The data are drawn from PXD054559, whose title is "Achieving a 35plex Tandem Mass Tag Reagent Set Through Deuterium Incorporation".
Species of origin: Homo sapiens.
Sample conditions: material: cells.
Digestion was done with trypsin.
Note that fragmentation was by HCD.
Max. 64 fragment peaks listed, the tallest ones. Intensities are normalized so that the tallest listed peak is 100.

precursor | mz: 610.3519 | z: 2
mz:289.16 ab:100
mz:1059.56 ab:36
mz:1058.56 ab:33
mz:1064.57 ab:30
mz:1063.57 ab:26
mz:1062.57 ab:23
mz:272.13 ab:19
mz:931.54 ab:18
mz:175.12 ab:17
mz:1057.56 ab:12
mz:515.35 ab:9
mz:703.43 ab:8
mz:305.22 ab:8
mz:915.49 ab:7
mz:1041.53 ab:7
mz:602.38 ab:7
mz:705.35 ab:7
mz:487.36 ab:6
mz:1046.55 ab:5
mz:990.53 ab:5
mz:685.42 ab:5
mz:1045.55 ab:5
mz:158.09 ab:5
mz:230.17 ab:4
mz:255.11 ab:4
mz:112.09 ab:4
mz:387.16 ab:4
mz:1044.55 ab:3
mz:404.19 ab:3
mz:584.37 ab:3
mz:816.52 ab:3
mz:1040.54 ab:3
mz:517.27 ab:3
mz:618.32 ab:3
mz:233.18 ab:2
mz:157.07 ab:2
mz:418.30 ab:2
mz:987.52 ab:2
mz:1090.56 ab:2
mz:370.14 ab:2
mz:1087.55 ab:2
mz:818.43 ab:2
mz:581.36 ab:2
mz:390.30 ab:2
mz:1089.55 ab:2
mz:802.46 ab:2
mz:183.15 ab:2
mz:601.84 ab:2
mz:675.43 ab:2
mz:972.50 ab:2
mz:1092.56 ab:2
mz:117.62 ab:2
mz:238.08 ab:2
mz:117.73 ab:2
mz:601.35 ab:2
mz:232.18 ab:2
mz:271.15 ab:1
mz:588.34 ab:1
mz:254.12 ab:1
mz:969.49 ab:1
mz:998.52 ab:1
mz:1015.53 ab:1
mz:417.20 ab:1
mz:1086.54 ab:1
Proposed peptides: {"(+304.21)-PISTLDNR": 0.99}
Modifications: a TMTpro tag on the N-terminus
Elemental formula: C46[13C]7H91N13[15N]2O17
Calculated monoisotopic mass: 1218.6893 Da
Error: -0.0 ppm
Intensity explained: 49%
Cleavages seen: 7 of 7
Order not shown by the fragments: none
Identified fragments:
- 112.09: imm R-NH3
- 158.09: y1-NH3
- 175.12: y1
- 271.15: y2-H2O
- 272.13: y2-NH3
- 289.16: y2
- 305.22: whole tag
- 387.16: y3-NH3
- 404.19: y3
- 417.20: int STLD
- 487.36: a2
- 515.35: b2
- 517.27: y4
- 584.37: b3-H2O
- 601.35: precursor-H2O++
- 601.84: precursor-NH3++
- 602.38: b3
- 618.32: y5
- 675.43: a4
- 685.42: b4-H2O
- 703.43: b4
- 705.35: y6
- 816.52: b5
- 818.43: y7
- 931.54: b6